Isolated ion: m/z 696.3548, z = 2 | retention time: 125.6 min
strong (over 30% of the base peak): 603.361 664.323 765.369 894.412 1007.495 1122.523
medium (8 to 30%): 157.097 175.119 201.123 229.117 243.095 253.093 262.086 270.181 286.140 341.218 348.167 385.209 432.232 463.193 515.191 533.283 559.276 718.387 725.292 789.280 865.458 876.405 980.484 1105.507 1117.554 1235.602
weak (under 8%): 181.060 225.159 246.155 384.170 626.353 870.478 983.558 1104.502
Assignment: GVIDIETMTWAR [0.99]
Modifications: none | Formula: C61H98N16O19S | Calculated monoisotopic mass: 1390.6915 Da | Precursor error: +2.6 ppm | Intensity explained: 62%
Matched peaks: {"175.119": "y1", "246.155": "y2", "432.232": "y3", "533.283": "y4", "664.323": "y5", "765.369": "y6", "894.412": "y7", "1007.495": "y8", "1122.523": "y9", "1235.602": "y10", "157.097": "b2", "270.181": "b3", "385.209": "b4", "876.405": "y7-H2O", "1104.502": "y9-H2O", "1105.507": "y9-NH3", "201.123": "int ID-CO", "229.117": "int ID"}

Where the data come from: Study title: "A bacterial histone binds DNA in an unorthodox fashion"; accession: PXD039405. Sample conditions: organism: Bdellovibrio bacteriovorus; material: cells; extract: whole cell extract; method: Q Exactive, HCD, 120 min gradient. Proteins were cut into peptides with trypsin. Fragmentation = HCD.